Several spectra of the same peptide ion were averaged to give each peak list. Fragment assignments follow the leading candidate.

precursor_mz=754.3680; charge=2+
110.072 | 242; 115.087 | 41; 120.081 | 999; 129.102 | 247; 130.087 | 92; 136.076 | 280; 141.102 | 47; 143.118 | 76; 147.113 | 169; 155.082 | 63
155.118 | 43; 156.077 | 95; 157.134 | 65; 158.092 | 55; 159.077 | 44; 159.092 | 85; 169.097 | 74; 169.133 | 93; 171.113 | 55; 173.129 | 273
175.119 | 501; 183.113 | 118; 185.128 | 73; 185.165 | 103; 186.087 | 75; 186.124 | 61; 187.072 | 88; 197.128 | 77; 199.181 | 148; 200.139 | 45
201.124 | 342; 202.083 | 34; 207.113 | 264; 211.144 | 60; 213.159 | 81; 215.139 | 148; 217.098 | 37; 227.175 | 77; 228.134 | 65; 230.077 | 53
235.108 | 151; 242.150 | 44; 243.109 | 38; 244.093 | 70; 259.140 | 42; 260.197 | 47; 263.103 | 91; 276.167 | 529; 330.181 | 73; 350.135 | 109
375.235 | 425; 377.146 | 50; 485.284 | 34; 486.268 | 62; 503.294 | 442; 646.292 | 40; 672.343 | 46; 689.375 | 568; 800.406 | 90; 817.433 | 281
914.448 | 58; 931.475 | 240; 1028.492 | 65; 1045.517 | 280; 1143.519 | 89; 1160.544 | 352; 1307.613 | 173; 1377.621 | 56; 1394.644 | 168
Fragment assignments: 120.081 -> imm F | 689.375 -> y5 | 276.167 -> y2 | 175.119 -> y1 | 503.294 -> y4 | 375.235 -> y3 | 1160.544 -> y9 | 201.124 -> b2 | 817.433 -> y6 | 1045.517 -> y8 | 173.129 -> a2 | 207.113 -> internal SF-CO | 931.475 -> y7 | 1307.613 -> y10 | 1394.644 -> y11 | 235.108 -> internal SF | 183.113 -> b2-H2O | 350.135 -> internal SFD | 263.103 -> internal FD | 800.406 -> y6-NH3 | 1143.519 -> y9-NH3 | 159.092 -> imm W | 330.181 -> b3-H2O | 228.134 -> internal QV | 1028.492 -> y8-NH3 | 486.268 -> y4-NH3 | 914.448 -> y7-NH3 | 1377.621 -> y11-NH3 | 158.092 -> y1-NH3 | 230.077 -> internal DN | 377.146 -> internal FDN | 672.343 -> y5-NH3 | 200.139 -> internal QV-CO | 259.140 -> y2-NH3 | 243.109 -> internal NQ | 217.098 -> internal SF-H2O | 202.083 -> internal DN-CO | 485.284 -> y4-H2O
Top hit: ISFDNNQWQVTR [confident, 99%]
Formula: C66H98N20O21
Calculated mass: 1506.7215 Da
Share of listed intensity explained: 72%
Bond coverage: 11 of 11
Source protein: Flagellar hook-associated protein 1 (flgK, P33235)
Position in protein: 364-375
Taxon: Escherichia coli

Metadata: The sample comes from Escherichia coli. Ions fragmented via HCD.